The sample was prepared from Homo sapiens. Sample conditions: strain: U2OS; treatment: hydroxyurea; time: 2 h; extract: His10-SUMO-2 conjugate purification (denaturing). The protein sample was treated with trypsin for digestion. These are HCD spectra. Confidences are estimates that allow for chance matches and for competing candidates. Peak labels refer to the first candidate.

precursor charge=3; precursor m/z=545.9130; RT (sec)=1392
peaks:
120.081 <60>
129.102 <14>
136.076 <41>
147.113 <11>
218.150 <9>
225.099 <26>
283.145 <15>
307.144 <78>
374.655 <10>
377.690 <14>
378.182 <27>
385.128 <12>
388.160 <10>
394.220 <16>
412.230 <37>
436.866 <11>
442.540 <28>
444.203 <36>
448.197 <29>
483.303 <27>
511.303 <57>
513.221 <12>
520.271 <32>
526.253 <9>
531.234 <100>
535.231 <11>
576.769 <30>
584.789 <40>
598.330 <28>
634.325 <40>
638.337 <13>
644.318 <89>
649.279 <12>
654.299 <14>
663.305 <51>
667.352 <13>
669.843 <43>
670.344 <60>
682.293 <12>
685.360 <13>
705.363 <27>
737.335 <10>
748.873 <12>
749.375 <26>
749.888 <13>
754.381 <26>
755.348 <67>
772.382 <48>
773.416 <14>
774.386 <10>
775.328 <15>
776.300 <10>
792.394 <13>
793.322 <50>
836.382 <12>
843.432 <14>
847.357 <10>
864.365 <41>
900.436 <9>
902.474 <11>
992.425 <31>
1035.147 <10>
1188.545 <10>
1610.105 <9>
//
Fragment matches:
147.113	y1 +K
307.144	y2 +C(+57.02)
444.203	y3 +H
531.234	y4 +S
644.318	y5 +L
772.382	y6 +Q
900.436	y8 +GA
1188.545	y11 +SNS
663.305	y12^2 +H
442.540	y12^3
448.197	b3 +FYH
535.231	b4 +S
649.279	b5 +N
793.322	b7 +SG
864.365	b8 +A
992.425	b9 +Q
129.102	y1-18
513.221	y4-18
755.348	y6-17
377.690	y6-18^2
378.182	y6-17^2
654.299	y12-18^2
776.300	b7-17
388.160	b7-18^2
283.145	a2
225.099	int HS
385.128	int SHC(+57.02)
120.081	F immonium
136.076	Y immonium
Interpretation: FYHSNSGAQLSHC(+57.02)K, probability 90%
Modified residues: carbamidomethylation on C13
Formula: C70H102N22O22S
Calculated monoisotopic mass: 1634.7260 Da
Matched intensity: 57%
From protein: Cip1-interacting zinc finger protein (CIZ1, Q9ULV3)
Precursor neutral mass: 1634.717 Da
Residues the ladder does not order: F1-Y2